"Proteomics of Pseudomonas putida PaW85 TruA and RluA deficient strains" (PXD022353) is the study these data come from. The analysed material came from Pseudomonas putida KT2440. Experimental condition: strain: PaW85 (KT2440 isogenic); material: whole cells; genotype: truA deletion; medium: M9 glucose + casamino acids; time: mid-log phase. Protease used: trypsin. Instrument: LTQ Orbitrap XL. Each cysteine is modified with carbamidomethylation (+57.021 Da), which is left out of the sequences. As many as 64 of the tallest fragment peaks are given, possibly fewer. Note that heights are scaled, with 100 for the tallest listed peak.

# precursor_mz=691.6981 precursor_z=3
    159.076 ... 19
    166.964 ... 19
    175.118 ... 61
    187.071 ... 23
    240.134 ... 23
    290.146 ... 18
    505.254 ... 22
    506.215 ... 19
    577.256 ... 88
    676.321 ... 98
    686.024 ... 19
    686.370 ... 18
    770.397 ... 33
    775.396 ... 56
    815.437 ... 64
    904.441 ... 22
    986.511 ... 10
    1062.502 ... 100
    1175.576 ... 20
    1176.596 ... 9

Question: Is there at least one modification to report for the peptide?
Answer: No, there is none to report.

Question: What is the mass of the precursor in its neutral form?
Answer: 2072.072 Da, calculated as (m/z − 1.00728) × 3.

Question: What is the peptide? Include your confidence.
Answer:
* DAEKGGVLKLGTEVVASEDR	secure

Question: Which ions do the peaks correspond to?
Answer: 159.08 [a2]; 175.12 [y1]; 187.07 [b2]; 290.15 [y2]; 506.22 [y4]; 577.26 [y5]; 676.32 [y6]; 686.02 [prec-NH3³⁺]; 770.40 [b8]; 775.40 [y7]; 815.44 [y16²⁺]; 904.44 [y8]; 1062.50 [y10]; 1175.58 [y11]

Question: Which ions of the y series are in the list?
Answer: y1, y2, y4, y5, y6, y7, y8, y10, y11 and y16.

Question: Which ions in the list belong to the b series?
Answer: b2 and b8.

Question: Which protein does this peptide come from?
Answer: Probable malate:quinone oxidoreductase 2 (mqo2, Q88NF9), residues 407 to 426.

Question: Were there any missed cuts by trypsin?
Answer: Missed after K4 and K9; count 2.